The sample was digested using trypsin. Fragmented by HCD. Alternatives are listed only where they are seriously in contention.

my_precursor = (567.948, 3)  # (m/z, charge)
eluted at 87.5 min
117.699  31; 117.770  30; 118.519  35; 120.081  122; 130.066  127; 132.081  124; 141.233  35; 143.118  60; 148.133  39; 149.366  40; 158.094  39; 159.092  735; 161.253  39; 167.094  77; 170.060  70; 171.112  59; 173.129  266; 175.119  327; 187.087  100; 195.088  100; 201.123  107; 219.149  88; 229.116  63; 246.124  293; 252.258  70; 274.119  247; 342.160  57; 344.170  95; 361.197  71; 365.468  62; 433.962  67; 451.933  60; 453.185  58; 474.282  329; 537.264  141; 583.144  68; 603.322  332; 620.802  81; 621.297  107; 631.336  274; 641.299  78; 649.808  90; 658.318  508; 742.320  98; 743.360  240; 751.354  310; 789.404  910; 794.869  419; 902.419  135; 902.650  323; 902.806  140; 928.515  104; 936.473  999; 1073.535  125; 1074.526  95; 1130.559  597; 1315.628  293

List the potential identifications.
ISWGQGHFWELWR (confidence 99%)

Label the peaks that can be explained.
175.119	y1 +R
361.197	y2 +W
474.282	y3 +L
603.322	y4 +E
789.404	y5 +W
936.473	y6 +F
1073.535	y7 +H
537.264	y7 2+
1130.559	y8 +G
1315.628	y10 +GQ
658.318	y10 2+
751.354	y11 2+ +W
794.869	y12 2+ +S
201.123	b2 +IS
158.094	y1-NH3
344.170	y2-NH3
620.802	y9-H2O 2+
621.297	y9-NH3 2+
649.808	y10-NH3 2+
173.129	a2
167.094	int GH-CO
195.088	int GH
246.124	int SW-CO
274.119	int SW
120.081	imm F
159.092	imm W

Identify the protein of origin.
tRNA (34-2'-O)-methyltransferase regulator WDR6 (WDR6, Q9NNW5), residues 97 to 109.